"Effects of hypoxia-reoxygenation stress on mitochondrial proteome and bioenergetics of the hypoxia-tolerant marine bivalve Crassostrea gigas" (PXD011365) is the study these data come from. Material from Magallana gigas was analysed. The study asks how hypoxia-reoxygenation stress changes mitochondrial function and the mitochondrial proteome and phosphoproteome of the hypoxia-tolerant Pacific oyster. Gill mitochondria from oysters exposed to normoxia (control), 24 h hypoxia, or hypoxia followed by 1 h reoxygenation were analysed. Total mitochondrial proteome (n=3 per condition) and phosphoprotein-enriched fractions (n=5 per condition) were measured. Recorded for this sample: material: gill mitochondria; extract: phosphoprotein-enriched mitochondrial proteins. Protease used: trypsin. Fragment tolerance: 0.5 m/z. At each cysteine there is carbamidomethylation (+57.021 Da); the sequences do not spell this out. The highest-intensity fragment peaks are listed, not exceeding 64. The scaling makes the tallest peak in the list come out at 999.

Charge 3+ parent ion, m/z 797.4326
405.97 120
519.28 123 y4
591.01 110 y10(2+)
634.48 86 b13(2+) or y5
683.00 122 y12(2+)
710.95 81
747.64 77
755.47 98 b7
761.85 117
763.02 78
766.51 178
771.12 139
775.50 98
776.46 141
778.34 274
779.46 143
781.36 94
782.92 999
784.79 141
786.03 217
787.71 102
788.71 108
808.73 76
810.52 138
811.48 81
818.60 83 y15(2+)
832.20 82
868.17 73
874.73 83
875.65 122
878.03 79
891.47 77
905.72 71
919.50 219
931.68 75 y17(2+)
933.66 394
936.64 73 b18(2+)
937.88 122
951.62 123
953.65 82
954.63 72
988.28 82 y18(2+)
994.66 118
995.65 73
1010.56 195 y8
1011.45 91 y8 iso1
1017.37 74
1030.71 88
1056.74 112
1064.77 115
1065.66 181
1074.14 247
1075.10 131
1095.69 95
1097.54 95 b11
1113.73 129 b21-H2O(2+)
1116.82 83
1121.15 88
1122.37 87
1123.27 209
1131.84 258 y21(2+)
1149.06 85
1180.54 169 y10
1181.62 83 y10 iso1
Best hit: KGTELLLGVDALGLNVYDKEDK
Match confidence: very strong, 99%
Calculated monoisotopic mass: 2389.2741 Da; Matched intensity: 22%; Bonds covered: 9 of 21; Neutral mass: 2389.276 Da; Order taken from the database: G2-E4, G8-D10, G13-L14, N15-D18, K19-K22